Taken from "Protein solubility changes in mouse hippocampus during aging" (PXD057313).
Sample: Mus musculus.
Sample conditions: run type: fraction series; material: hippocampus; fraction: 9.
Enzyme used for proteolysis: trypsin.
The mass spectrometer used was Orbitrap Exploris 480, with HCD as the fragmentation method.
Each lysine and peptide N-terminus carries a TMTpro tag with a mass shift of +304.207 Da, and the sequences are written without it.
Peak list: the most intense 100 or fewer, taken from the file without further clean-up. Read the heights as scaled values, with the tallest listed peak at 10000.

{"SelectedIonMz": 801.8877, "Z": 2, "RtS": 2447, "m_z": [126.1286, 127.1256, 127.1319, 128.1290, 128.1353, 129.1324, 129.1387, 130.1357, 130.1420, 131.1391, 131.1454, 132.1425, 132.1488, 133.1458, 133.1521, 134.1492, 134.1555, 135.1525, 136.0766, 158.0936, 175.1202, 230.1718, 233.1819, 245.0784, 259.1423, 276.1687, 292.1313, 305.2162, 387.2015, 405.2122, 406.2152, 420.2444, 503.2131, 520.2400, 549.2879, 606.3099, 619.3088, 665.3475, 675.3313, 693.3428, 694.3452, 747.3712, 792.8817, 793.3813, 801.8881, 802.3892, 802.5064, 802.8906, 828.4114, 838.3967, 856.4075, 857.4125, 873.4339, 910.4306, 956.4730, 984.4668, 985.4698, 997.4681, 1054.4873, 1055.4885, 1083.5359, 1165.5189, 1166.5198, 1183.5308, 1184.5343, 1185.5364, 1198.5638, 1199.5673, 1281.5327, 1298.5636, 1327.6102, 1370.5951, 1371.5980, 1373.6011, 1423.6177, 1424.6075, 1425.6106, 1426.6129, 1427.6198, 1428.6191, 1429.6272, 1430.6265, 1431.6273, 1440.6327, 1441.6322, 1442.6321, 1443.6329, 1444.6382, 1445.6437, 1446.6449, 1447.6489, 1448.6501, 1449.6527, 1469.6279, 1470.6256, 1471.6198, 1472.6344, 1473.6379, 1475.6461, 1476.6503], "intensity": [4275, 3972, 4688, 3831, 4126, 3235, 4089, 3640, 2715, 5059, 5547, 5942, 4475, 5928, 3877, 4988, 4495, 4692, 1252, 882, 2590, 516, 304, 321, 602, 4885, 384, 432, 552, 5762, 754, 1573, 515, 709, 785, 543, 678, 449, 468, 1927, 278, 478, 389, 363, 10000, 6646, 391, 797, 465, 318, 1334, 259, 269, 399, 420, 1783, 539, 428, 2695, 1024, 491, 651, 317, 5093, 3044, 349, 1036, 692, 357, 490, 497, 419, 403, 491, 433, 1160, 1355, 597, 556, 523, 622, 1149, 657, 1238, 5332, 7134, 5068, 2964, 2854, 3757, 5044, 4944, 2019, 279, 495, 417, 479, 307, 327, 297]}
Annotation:
| m/z | ion |
|---|---|
| 175.1202 | y1 |
| 276.1687 | y2 |
| 405.2122 | y3 |
| 520.2400 | y4 |
| 619.3088 | y5 |
| 747.3712 | y6 |
| 910.4306 | y7 |
| 997.4681 | y8 |
| 1054.4873 | y9 |
| 1183.5308 | y10 |
| 420.2444 | b1 |
| 549.2879 | b2 |
| 606.3099 | b3 |
| 693.3428 | b4 |
| 856.4075 | b5 |
| 984.4668 | b6 |
| 1083.5359 | b7 |
| 1198.5638 | b8 |
| 1327.6102 | b9 |
| 158.0936 | y1-17 |
| 259.1423 | y2-17 |
| 387.2015 | y3-18 |
| 503.2131 | y4-17 |
| 1165.5189 | y10-18 |
| 675.3313 | b4-18 |
| 838.3967 | b5-18 |
| 665.3475 | a4 |
| 828.4114 | a5 |
| 956.4730 | a6 |
| 792.8817 | precursor-18^2 |
| 801.8881 | precursor^2 |
| 245.0784 | internal-DE |
| 292.1313 | internal-YQ |
| 136.0766 | immonium Y |
| 305.2162 | whole tag |
| 126.1286 | reporter ion |
| 127.1256 | reporter ion |
| 127.1319 | reporter ion |
| 128.1290 | reporter ion |
| 128.1353 | reporter ion |
| 129.1324 | reporter ion |
| 129.1387 | reporter ion |
| 130.1357 | reporter ion |
| 130.1420 | reporter ion |
| 131.1391 | reporter ion |
| 131.1454 | reporter ion |
| 132.1425 | reporter ion |
| 132.1488 | reporter ion |
| 133.1458 | reporter ion |
| 133.1521 | reporter ion |
| 134.1492 | reporter ion |
| 134.1555 | reporter ion |
| 135.1525 | reporter ion |
| 406.2152 | y3 iso1 |
| 694.3452 | b4 iso1 |
| 793.3813 | precursor-18^2 iso1 |
| 802.3892 | precursor^2 iso1 |
| 802.8906 | precursor^2 iso2 |
| 857.4125 | b5 iso1 |
| 985.4698 | b6 iso1 |
| 1055.4885 | y9 iso1 |
| 1166.5198 | y10-18 iso1 |
| 1184.5343 | y10 iso1 |
| 1185.5364 | y10 iso2 |
| 1199.5673 | b8 iso1 |
Top hit: DEGSYQVDETR
ID confidence: 0.99
PTMs: only the fixed ones
Calculated monoisotopic mass: 1601.7494 Da
Precursor mass error: +7.1 ppm
Observed mass: 1601.761 Da
Order not shown by the fragments: none